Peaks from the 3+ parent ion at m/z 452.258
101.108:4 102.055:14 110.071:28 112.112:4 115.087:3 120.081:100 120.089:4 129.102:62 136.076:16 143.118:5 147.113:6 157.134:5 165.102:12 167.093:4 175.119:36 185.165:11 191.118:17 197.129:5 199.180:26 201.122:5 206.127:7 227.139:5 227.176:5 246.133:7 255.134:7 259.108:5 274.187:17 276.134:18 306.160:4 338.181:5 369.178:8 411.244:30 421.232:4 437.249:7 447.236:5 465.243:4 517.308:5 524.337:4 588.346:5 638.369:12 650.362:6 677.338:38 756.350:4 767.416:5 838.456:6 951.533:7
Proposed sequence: KFQLAENIHVR
Confidence: very high, 99%
Mods: none; Chemical formula: C61H99N19O16; Theoretical neutral mass: 1353.7517 Da; Neutral mass: 1353.752 Da; Order not shown by the fragments: K1-Q3
Fragment ions:
m/z 175.119: y1
m/z 274.187: y2
m/z 411.244: y3
m/z 206.127: y3++
m/z 524.337: y4
m/z 638.369: y5
m/z 767.416: y6
m/z 838.456: y7
m/z 951.533: y8
m/z 517.308: b4
m/z 588.346: b5
m/z 101.108: a1
m/z 276.134: internal FQ
m/z 102.055: immonium E
m/z 110.071: immonium H
m/z 120.081: immonium F

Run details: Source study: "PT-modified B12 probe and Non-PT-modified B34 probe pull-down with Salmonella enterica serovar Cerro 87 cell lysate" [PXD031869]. The sample analysed here came from Salmonella enterica subsp. enterica serovar Cerro. Sample details: strain: Cerro 87; material: cell lysate pull-down; medium: LB; treatment: PT-modified DNA probe B12 pull-down. Digestion was done with trypsin. Spectra from Q Exactive.